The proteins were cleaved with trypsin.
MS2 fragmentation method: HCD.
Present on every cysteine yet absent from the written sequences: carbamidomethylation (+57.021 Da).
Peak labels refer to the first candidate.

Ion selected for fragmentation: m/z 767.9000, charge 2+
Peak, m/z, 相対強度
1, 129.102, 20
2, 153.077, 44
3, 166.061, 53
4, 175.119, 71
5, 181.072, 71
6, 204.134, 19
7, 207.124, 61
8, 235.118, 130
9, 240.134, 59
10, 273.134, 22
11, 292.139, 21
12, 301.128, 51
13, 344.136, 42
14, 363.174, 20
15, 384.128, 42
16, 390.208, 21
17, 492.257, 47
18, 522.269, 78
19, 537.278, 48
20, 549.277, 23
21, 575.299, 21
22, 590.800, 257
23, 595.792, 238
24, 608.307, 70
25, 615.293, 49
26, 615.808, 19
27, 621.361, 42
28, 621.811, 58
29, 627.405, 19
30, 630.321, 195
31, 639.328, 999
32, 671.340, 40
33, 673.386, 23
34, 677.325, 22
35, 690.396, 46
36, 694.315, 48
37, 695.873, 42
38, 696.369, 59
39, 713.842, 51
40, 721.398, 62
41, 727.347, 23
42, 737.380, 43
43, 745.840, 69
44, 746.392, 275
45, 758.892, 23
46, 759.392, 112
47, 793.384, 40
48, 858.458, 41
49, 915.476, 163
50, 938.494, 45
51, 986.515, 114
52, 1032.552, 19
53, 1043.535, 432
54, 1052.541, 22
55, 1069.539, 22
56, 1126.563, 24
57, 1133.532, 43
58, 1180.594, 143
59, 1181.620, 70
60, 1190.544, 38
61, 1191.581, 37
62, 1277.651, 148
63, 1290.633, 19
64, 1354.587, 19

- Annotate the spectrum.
  175.119,y1
390.208,y3
537.278,y4
608.307,y5
721.398,y6
858.458,y7
915.476,y8
986.515,y9
1043.535,y10
522.269,y10++
1180.594,y11
590.800,y11++
1277.651,y12
639.328,y12++
695.873,y13++
492.257,b4
549.277,b5
677.325,b7
630.321,y12-H2O++
240.134,b2-H2O
758.892,precursor-H2O++
759.392,precursor-NH3++
207.124,int. PH-CO
235.118,int. PH
292.139,int. PHG
363.174,int. PHGA
696.369,y13++ 13C

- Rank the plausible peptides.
  1) [+43.0058]-TLPHGAGHLAFSQR, 0.99

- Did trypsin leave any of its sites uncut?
  No missed sites.

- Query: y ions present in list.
  y1, y3, y4, y5, y6, y7, y8, y9, y10, y11, y12 and y13.